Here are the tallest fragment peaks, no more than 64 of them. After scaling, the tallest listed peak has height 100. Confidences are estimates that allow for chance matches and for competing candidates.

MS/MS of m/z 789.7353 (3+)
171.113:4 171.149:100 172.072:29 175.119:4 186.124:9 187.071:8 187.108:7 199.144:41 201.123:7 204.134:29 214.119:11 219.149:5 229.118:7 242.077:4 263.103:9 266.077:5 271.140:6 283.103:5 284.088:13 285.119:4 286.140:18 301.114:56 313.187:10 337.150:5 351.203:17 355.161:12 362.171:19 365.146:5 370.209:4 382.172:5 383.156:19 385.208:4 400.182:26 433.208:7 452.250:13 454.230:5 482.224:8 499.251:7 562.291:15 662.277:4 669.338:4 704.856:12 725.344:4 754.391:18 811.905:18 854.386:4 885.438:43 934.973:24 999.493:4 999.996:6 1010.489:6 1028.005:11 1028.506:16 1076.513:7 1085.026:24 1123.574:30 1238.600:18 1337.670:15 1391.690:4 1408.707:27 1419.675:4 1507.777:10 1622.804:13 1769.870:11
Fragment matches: {"int VA": 171.113, "a2": 171.149, "int NG": 172.072, "y2-H2O": 186.124, "int GE": 187.071, "y2-NH3": 187.108, "b2": 199.144, "int EV-CO": 201.123, "y2": 204.134, "int VN": 214.119, "int EV": 229.118, "int FD": 263.103, "int VNG": 271.140, "int NGE-H2O": 283.103, "int GEV": 286.140, "int NGE": 301.114, "b3": 313.187, "y3": 351.203, "int VFD": 362.171, "b4": 370.209, "int DVAV": 385.208, "int VNGE": 400.182, "int GEVF": 433.208, "y4": 452.250, "b5-NH3": 482.224, "b5": 499.251, "y10^2": 562.291, "y12^2": 669.338, "y13^2": 704.856, "y7": 725.344, "y14^2": 754.391, "y15^2": 811.905, "y8": 854.386, "y16^2": 885.438, "y17^2": 934.973, "y18^2": 999.493, "b19-H2O^2": 999.996, "y9": 1010.489, "y19^2": 1028.005, "y19^2 13C": 1028.506, "y20-NH3^2": 1076.513, "y20^2": 1085.026, "y10": 1123.574, "y11": 1238.600, "y12": 1337.670, "y13-NH3": 1391.690, "y13": 1408.707, "y14": 1507.777, "y15": 1622.804, "y16": 1769.870}
Peptide call: VVNGEVFDVAVDLREGSETFGK - 99%
PTMs: none | Calculated monoisotopic mass: 2366.1754 Da | Precursor error: +3.7 ppm | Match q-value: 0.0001 | Protein: dTDP-4-dehydrorhamnose 3,5-epimerase (rfbC, C7G9J8) | Location: 79-100 | Protein's organism: Roseburia intestinalis

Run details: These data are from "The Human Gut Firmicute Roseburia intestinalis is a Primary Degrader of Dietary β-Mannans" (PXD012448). The sample material stems from Roseburia intestinalis L1-82. Conditions of this sample: strain: L1-82; genome: PRJNA30005; medium: YCFA with 0.5% glucose; time: mid-exponential phase. Proteolysis: trypsin. The peptide ions were fragmented by HCD; the mass spectrometer was Q Exactive.